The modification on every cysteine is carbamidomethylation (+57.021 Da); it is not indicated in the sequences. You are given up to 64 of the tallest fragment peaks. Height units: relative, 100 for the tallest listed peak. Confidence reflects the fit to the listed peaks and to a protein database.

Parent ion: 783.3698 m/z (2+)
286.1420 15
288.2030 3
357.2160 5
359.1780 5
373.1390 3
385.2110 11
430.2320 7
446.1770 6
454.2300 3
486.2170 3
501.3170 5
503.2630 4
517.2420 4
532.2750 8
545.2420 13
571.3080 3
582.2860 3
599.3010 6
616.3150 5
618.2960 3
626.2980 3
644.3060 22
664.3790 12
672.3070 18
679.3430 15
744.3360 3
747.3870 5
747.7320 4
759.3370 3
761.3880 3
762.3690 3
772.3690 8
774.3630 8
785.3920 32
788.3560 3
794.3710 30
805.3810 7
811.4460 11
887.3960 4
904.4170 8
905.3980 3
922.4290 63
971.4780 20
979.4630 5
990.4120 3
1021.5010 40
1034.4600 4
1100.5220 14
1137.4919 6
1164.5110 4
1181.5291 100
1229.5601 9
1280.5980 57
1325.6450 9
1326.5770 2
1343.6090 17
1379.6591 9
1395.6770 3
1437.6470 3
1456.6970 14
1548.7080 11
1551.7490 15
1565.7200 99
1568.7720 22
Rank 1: GEVVCVQDFEDIR, 99%
Molecular formula: C66H104N18O24S; Error: +3.8 ppm; Explained intensity: 53%; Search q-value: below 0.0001; Observed mass: 1564.725 Da; Order not shown by the fragments: G1-E2, E10-D11, I12-R13
Peak identities: {"y2": 288.2030, "y4": 532.2750, "y5": 679.3430, "y6": 794.3710, "y7": 922.4290, "y8": 1021.5010, "y9": 1181.5291, "y10": 1280.5980, "y11": 1379.6591, "b3": 286.1420, "b4": 385.2110, "b5": 545.2420, "b6": 644.3060, "b7": 772.3690, "b8": 887.3960, "b9": 1034.4600, "y7-H2O": 904.4170, "y7-NH3": 905.3980, "y9-NH3": 1164.5110, "b6-H2O": 626.2980, "a4": 357.2160, "a5": 517.2420, "a6": 616.3150, "precursor-H2O²⁺": 774.3630, "int. VVC": 359.1780}

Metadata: The sample under study is from Phytophthora nicotianae. Sample conditions: material: zoospore flagella membrane fraction; time: zoospore stage; medium: V8 liquid medium, then 2% water agar for 7 days, zoospores released in water; extract: membrane-enriched (Mem-PER), SDS-PAGE gel band in-gel tryptic digest. Proteins were digested with trypsin. What were the spectra measured on? timsTOF Pro.